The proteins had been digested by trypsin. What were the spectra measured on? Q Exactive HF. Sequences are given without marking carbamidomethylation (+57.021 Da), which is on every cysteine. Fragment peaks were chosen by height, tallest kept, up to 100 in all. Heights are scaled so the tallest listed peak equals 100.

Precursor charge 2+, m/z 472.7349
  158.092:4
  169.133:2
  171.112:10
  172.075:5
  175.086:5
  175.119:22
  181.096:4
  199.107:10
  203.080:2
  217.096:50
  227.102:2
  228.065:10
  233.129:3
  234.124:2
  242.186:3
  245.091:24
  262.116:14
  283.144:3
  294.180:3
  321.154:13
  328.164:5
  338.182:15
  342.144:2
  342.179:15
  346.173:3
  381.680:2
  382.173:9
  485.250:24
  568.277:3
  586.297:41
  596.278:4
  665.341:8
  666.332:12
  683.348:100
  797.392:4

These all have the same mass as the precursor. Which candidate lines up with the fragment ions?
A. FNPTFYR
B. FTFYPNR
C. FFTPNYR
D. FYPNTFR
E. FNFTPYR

A, which is FNPTFYR.

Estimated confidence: 0.99
Peaks accounted for:
mz,ion
175.119,y1
338.182,y2
485.250,y3
586.297,y4
683.348,y5
342.179,y5++
797.392,y6
262.116,b2
158.092,y1-NH3
321.154,y2-NH3
665.341,y5-H2O
245.091,b2-NH3
342.144,b3-NH3
234.124,a2
171.112,int. PT-CO
181.096,int. PT-H2O
199.107,int. PT
328.164,int. PTF-H2O
346.173,int. PTF